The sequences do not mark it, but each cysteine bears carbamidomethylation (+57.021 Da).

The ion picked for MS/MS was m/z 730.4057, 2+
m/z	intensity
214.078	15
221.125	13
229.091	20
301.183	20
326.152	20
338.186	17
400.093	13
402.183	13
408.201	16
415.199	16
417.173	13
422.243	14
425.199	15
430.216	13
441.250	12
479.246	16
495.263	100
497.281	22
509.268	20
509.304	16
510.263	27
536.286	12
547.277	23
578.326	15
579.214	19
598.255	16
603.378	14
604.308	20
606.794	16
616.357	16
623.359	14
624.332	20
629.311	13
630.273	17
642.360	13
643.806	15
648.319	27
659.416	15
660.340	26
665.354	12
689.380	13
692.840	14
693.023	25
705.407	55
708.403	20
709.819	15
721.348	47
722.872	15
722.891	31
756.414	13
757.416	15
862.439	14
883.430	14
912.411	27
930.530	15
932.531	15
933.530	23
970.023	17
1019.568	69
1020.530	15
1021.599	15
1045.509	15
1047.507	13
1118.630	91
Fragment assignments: {"495.263": "y4+", "705.407": "y6+ +PL", "932.531": "y8+ +LN", "1019.568": "y9+ +S", "1118.630": "y10+ +V", "616.357": "y11++ +I", "229.091": "b2+ +NN", "441.250": "b4+ +IV", "510.263": "b5-H2O+", "623.359": "b6-H2O+", "624.332": "b6-NH3+"}
Best match: NNIVSLNPLPHNK
Assignment confidence: 99%
Modifications: none
Chemical formula: C64H106N20O19
Monoisotopic mass: 1458.7943 Da
Precursor error: +1.7 ppm
Bond coverage: 6 of 12
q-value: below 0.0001
Organism: Flavobacterium johnsoniae
Measured neutral mass: 1458.797 Da
Order taken from the database: L6-N7, P8-L9, P10-K13

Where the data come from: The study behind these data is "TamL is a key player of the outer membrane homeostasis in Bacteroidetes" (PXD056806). The sample is from Flavobacterium johnsoniae. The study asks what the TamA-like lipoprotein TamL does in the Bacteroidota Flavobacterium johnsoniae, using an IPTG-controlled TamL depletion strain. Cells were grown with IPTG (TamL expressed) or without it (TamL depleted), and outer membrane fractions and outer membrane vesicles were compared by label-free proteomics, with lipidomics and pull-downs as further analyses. Sample details: medium: CYE medium. Enzyme: trypsin. Instrument | timsTOF Pro.